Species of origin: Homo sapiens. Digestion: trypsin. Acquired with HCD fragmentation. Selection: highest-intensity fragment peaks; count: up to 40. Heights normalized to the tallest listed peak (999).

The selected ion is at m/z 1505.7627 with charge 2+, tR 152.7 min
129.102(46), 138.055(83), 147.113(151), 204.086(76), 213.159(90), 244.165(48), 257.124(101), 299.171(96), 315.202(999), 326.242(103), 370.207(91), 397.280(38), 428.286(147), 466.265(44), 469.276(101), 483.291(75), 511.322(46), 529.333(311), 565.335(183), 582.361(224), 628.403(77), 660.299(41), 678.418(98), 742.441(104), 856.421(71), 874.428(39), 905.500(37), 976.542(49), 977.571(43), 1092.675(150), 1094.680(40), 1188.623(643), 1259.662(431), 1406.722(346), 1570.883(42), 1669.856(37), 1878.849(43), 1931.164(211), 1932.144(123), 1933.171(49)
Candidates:
  LVIANALTEDEGDYVFAPDAYNVTLPAK selected as M+1	0.90
Modifications: none
Chemical formula: C137H209N31O45
Explained intensity: 78%
Organism: Homo sapiens
Marked peaks: 315.202: y3, 1188.623: y11, 1259.662: y12, 1406.722: y13, 529.333: y5, 582.361: b6, 565.335: b6-NH3, 147.113: y1, 428.286: y4, 742.441: y7, 326.242: b3, 257.124: int. ANA, 678.418: b7-NH3, 299.171: int. IAN, 370.207: int. IANA, 213.159: b2, 628.403: y6, 976.542: y9, 129.102: y1-H2O, 511.322: b5, 660.299: int. PDAYNV, 397.280: b4, 905.500: y8